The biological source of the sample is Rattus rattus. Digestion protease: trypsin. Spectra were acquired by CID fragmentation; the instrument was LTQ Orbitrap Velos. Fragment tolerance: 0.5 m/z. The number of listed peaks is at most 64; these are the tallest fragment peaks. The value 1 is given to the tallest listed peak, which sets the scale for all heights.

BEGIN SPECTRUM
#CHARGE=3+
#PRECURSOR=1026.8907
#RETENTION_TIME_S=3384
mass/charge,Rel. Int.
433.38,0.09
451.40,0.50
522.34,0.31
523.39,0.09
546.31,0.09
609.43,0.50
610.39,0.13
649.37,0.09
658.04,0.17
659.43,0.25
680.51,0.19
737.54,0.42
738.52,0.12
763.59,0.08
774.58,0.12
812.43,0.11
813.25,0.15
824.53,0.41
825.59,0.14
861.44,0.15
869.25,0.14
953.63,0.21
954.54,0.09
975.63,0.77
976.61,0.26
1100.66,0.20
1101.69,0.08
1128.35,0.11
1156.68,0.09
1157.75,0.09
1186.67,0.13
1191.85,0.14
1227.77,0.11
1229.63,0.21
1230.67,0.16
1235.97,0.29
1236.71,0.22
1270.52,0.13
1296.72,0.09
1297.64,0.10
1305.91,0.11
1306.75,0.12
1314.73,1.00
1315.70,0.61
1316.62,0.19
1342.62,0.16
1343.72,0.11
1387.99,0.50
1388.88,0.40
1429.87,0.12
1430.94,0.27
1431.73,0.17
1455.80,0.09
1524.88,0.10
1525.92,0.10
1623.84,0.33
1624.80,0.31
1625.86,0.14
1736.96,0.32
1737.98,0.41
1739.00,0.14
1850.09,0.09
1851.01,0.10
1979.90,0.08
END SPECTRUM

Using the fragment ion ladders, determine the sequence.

The neutral mass is 3077.650 Da for the 3+ precursor at m/z 1026.8907.

The y ladder begins at 19.018 (water plus a proton) and is read from the C-terminus:
y1 451.40: +432.38 = K(+304.21)
y2 522.34: +70.94 = A
y3 609.43: +87.09 = S
y4 680.51: +71.08 = A
y5 737.54: +57.03 = G
y6 824.53: +86.99 = S
y7 953.63: +129.10 = E
y8 1100.66: +147.03 = possibly F, or M(+15.99)
y9 1229.63: +128.97 = E
y10 1342.62: +112.99 = L/I
y11 1455.80: +113.18 = L/I
Step from the final y ion to the whole peptide (MH+): 1622.86 = residues not identified by this step

b series, read from the N-terminus, starting from a proton (1.007):
b2 546.31: +545.30 = possibly L/I + Q, after taking off the terminal +304.21 (order not shown)
b3 659.43: +113.12 = L/I
b4 774.58: +115.15 = D
b5 861.44: +86.86 = S
b6 975.63: +114.19 = N
b8 1186.67: +211.04 = possibly N + P (order not shown)
b ion 1524.88: +338.21 = residues not identified by this step
b ion 1623.84: +98.96 = V
b ion 1736.96: +113.12 = L/I
b ion 1850.09: +113.13 = L/I

Sequence with mass gaps: {545.30}LDSN{211.04}{338.21}VLLE{147.03}ESGASAK(itraq8). Read L as L or I.

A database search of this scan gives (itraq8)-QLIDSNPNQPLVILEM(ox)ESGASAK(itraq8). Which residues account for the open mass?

545.30 = (itraq8)-QL (calculated 545.348)
211.04 = PN (calculated 211.096)
338.21 = QPL (calculated 338.195)
147.03 = M(ox) (calculated 147.035)
The whole peptide comes to 3077.653 Da, against 3077.650 measured.

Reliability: very high, 99%
Ion assignments: 433.38 -> b1 or y1-H2O, 451.40 -> y1, 522.34 -> y2, 523.39 -> y2 iso1, 546.31 -> b2, 609.43 -> y3, 610.39 -> y3 iso1, 658.04 -> b9^2, 659.43 -> b3, 680.51 -> y4, 737.54 -> y5, 738.52 -> y5 iso1, 774.58 -> b4, 812.43 -> b12^2, 824.53 -> y6, 825.59 -> y6 iso1, 861.44 -> b5, 869.25 -> b13^2, 953.63 -> y7, 954.54 -> y7 iso1, 975.63 -> b6, 976.61 -> b6 iso1, 1100.66 -> y8, 1101.69 -> y8 iso1, 1128.35 -> b17^2, 1186.67 -> b8, 1229.63 -> y9, 1230.67 -> y9 iso1, 1235.97 -> b20^2, 1296.72 -> b9-H2O, 1297.64 -> b9-NH3, 1305.91 -> b22-H2O^2, 1314.73 -> b9 or b22^2, 1342.62 -> y10, 1343.72 -> y10 iso1, 1455.80 -> y11, 1524.88 -> b11, 1525.92 -> b11 iso1, 1623.84 -> b12, 1624.80 -> b12 iso1, 1736.96 -> b13, 1737.98 -> b13 iso1, 1850.09 -> b14, 1851.01 -> b14 iso1